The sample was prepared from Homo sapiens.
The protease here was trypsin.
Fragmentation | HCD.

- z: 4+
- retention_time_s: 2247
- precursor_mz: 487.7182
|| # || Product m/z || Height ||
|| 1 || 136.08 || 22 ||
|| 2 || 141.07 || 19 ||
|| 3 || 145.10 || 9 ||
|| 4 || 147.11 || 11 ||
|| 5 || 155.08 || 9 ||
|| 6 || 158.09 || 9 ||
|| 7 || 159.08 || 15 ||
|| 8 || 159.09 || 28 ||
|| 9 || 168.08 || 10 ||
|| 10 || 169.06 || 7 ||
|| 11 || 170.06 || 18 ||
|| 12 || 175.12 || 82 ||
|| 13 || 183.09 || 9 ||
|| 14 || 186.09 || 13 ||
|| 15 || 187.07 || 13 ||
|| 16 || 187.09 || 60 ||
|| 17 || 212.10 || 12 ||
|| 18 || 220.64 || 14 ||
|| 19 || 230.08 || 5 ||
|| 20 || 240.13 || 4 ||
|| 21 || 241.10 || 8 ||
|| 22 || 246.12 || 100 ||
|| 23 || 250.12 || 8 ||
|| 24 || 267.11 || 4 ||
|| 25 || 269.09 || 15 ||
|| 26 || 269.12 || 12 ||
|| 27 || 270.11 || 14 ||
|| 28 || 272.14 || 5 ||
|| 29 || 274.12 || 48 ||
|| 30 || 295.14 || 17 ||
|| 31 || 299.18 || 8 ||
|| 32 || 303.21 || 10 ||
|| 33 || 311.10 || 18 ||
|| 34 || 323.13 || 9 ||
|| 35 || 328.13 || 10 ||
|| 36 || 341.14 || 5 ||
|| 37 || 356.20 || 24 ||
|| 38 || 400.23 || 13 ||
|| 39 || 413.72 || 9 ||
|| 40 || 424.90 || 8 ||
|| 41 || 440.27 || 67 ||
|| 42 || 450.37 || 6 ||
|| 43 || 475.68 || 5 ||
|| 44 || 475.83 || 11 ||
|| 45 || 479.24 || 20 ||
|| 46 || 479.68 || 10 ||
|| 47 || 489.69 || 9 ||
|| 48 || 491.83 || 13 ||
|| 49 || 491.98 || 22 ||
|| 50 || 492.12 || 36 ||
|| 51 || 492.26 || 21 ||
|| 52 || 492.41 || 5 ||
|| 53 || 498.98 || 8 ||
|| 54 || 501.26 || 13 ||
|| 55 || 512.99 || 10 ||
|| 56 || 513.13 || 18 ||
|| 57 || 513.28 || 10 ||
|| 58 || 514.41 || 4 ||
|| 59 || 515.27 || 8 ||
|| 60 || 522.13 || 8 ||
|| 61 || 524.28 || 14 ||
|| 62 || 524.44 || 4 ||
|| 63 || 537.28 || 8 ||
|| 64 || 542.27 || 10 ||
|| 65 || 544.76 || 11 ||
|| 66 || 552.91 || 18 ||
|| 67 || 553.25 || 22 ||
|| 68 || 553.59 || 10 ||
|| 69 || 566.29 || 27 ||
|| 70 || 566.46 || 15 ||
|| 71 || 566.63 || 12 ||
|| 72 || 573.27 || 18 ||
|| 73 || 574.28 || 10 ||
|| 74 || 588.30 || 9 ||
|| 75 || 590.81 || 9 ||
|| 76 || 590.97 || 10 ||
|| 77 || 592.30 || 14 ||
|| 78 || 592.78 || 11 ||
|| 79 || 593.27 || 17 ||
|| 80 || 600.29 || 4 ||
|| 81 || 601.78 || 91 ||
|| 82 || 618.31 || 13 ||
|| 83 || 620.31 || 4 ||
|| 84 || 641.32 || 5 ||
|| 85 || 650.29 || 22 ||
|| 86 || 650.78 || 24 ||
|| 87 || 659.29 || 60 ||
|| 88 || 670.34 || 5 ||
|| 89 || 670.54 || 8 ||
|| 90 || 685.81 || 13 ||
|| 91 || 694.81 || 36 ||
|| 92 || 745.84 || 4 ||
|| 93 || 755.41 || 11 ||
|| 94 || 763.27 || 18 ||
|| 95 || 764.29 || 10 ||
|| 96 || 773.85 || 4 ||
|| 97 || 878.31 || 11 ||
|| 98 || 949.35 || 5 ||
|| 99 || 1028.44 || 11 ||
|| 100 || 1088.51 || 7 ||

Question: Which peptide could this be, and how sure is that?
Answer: SWQGTADGGMMDRDHKR
ID confidence: high, 99%
Could also be: none

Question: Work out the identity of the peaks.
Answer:
175.12,y1
303.21,y2
440.27,y3
220.64,y3²⁺
356.20,y5²⁺
413.72,y6²⁺
479.24,y7²⁺
1088.51,y8
544.76,y8²⁺
573.27,y9²⁺
601.78,y10²⁺
659.29,y11²⁺
694.81,y12²⁺
773.85,y14²⁺
274.12,b2
158.09,y1-NH3
537.28,y4-H2O
592.78,y10-H2O²⁺
593.27,y10-NH3²⁺
650.29,y11-H2O²⁺
650.78,y11-NH3²⁺
685.81,y12-H2O²⁺
246.12,a2
141.07,int GT-H2O
159.08,int GT
187.07,int AD
230.08,int DGG
272.14,int DR
159.09,Imm-W